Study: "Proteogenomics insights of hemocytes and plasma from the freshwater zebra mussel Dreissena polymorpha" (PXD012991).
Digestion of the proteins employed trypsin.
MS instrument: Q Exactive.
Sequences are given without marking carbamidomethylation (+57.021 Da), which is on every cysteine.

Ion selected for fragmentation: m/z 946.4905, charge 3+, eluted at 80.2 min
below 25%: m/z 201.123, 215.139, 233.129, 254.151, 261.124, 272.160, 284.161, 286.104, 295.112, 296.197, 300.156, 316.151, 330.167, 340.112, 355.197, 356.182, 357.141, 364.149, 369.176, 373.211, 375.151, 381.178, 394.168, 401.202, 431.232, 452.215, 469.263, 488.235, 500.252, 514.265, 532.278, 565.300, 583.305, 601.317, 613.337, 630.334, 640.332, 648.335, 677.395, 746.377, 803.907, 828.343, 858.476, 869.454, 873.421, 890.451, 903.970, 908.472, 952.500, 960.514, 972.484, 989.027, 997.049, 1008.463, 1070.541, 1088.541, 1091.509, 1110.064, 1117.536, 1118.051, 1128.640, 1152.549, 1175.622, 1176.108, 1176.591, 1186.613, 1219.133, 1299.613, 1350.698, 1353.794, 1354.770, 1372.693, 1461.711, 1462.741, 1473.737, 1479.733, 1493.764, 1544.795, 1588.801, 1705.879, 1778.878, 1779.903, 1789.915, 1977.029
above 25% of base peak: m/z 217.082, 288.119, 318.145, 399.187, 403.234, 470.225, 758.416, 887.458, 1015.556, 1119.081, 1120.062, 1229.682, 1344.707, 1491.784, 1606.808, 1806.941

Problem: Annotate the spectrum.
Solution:
y7+ 758.416
y8+ +E 887.458
y9+ +K 1015.556
y10+ +L 1128.640
y11+ +T 1229.682
y12+ +D 1344.707
y13+ +F 1491.784
y14+ +D 1606.808
y14++ 803.907
y15+ +V 1705.879
y16+ +T 1806.941
y16++ 903.970
y17++ +I 960.514
y18+ +G 1977.029
y18++ 989.027
y19++ +Y 1070.541
y20++ +P 1119.081
y21++ +I 1175.622
y22++ +S 1219.133
b2+ +TD 217.082
b3+ +A 288.119
b4+ +I 401.202
b5+ +S 488.235
b6+ +I 601.317
b14+ 1493.764
y8-H2O+ 869.454
y14-H2O+ 1588.801
y16-NH3+ 1789.915
y20-H2O++ 1110.064
b5-H2O+ 470.225
b6-H2O+ 583.305
a4+ 373.211
IS internal 201.123
IT internal 215.139
PY-CO internal 233.129
AIS-H2O internal 254.151
PY internal 261.124
AIS internal 272.160
DAI internal 300.156
TVD internal 316.151
PYG internal 318.145
DTL internal 330.167
KEP internal 355.197
FDT internal 364.149
IPYG internal 431.232
PYGIT internal 532.278

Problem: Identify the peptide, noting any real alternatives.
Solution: TDAISIPYGITVDFDTLKEPNSATLR (almost certain, 99%)

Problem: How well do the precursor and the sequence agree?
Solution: The deviation from the calculated m/z of 946.4904 is +0.1 ppm.

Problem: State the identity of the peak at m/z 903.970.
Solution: That's y16++ at m/z 903.970, in other words the last 16 residues (TVDFDTLKEPNSATLR), charge 2+.

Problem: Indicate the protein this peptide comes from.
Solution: glycine--tRNA ligase (DPMN_058679, A0A9D4C2M6), residues 485 to 510.

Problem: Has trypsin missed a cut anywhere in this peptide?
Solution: 1 missed, following K18.